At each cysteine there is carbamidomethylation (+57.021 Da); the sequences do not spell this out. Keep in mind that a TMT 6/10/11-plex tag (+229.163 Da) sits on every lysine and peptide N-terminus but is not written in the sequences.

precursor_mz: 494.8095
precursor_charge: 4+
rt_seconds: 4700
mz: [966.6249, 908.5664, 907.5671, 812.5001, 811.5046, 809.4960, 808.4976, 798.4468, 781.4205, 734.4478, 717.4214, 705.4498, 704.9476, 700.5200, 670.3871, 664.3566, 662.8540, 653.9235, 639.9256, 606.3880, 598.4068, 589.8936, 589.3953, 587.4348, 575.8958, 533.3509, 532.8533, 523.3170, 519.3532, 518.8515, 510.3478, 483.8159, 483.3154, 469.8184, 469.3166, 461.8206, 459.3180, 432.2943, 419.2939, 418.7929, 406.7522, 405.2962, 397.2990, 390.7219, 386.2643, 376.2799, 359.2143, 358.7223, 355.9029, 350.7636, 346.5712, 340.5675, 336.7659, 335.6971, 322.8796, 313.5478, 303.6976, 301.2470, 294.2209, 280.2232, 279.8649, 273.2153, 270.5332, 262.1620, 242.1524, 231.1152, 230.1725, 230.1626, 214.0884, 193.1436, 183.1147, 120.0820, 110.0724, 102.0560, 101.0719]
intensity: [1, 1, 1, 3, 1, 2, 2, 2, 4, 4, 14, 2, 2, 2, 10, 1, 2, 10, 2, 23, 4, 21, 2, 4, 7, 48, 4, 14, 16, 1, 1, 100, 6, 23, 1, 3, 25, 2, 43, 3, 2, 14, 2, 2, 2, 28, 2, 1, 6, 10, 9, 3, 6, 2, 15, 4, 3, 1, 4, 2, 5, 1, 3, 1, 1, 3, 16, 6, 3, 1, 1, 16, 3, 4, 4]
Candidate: KIHEVLQFM(ox)K, 99%
Modified residues: oxidation on M9 | Error: +9.7 ppm | Bond coverage: 9 of 9 | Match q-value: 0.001 | From protein: Methylenetetrahydrofolate reductase (Dhaf_0077, B8FY41) | Location: 206-215 | Protein's organism: Desulfitobacterium hafniense | Measured neutral mass: 1975.209 Da | Order not fixed by the main ion series: none
Peak identities: 101.0719 Q immonium, 102.0560 E immonium, 110.0724 H immonium, 120.0820 F immonium, 230.1626 y2-CH4SO++, 230.1725 cleaved tag, 242.1524 LQ internal, 262.1620 y2++, 279.8649 b3+++, 294.2209 b1++, 303.6976 y3-CH4SO++, 322.8796 b4+++, 335.6971 y3++, 350.7636 b2++, 355.9029 b5+++, 376.2799 y1+, 419.2939 b3++, 459.3180 y2-CH4SO+, 483.8159 b4++, 523.3170 y2+, 533.3509 b5++, 587.4348 b1+, 589.8936 b6++, 606.3880 y3-CH4SO+, 653.9235 b7++, 670.3871 y3+, 700.5200 b2+, 734.4478 y4-CH4SO+, 781.4205 y4-NH3+, 798.4468 y4+, 966.6249 b4+

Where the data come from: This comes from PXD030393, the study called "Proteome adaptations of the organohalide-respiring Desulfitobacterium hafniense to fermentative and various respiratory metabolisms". Organism(s): Desulfitobacterium hafniense DCB-2. Desulfitobacterium hafniense strain DCB-2 was grown in six conditions (pyruvate fermentation and five respiratory combinations of electron donors: pyruvate, lactate, H2; and acceptors: fumarate, the organohalide 3-chloro-4-hydroxyphenylacetate) to identify proteins linked to each energy metabolism. Triplicate cultures (18 samples) were split over two TMT10plex sets with a pooled bridge channel, each set fractionated into 12 OFF-Gel fractions. Recorded for this sample: strain: DCB-2; material: cells; extract: OFF-Gel peptide fraction; fraction: 11. The digest was prepared with trypsin. Mass spectrometer Orbitrap Fusion Lumos, fragmentation HCD.